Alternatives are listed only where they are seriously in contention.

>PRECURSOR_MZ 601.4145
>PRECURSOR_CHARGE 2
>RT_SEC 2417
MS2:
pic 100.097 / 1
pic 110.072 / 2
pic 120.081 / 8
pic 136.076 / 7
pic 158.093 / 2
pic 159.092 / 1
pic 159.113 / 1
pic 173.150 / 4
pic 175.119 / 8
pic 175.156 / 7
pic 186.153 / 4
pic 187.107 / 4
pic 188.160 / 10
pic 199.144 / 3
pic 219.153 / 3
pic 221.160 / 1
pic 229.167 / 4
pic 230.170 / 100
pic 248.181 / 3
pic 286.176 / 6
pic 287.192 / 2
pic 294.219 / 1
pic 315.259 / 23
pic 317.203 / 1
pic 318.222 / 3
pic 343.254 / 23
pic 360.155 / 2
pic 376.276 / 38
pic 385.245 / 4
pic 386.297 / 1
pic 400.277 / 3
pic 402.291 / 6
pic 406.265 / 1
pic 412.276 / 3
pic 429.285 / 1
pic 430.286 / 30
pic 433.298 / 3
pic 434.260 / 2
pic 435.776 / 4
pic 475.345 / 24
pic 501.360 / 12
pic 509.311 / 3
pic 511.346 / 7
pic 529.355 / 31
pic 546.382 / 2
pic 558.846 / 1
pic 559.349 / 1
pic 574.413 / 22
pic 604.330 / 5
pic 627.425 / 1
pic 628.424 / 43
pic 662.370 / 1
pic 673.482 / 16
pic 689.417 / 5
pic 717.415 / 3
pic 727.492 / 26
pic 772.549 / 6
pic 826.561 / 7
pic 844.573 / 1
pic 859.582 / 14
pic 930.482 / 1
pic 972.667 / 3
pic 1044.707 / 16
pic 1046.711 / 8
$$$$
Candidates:
#1 (+229.16)-LSVVVVK(+229.16) (firm, 99%)
Theoretical neutral mass: 1200.8211 Da | Error: -5.6 ppm | Protein's organism: Danio rerio
Assignments: y1 at 376.276 | y2 at 475.345 | y3 at 574.413 | y4 at 673.482 | y5 at 772.549 | y6 at 859.582 | b1 at 343.254 | b2 at 430.286 | b3 at 529.355 | b4 at 628.424 | b5 at 727.492 | b6 at 826.561 | b2-H2O at 412.276 | b3-H2O at 511.346 | a1 at 315.259 | a2 at 402.291 | a3 at 501.360 | SV-CO internal at 159.113 | SV internal at 187.107 | VV internal at 199.144 | SVV internal at 286.176 | SVVV internal at 385.245 | cleaved tag at 230.170

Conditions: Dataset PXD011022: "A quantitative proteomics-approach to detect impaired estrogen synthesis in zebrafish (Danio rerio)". Sample species: Danio rerio. Conditions of this sample: material: testis; time: 21 days exposure. Digestion protease: trypsin. Source instrument: Q Exactive.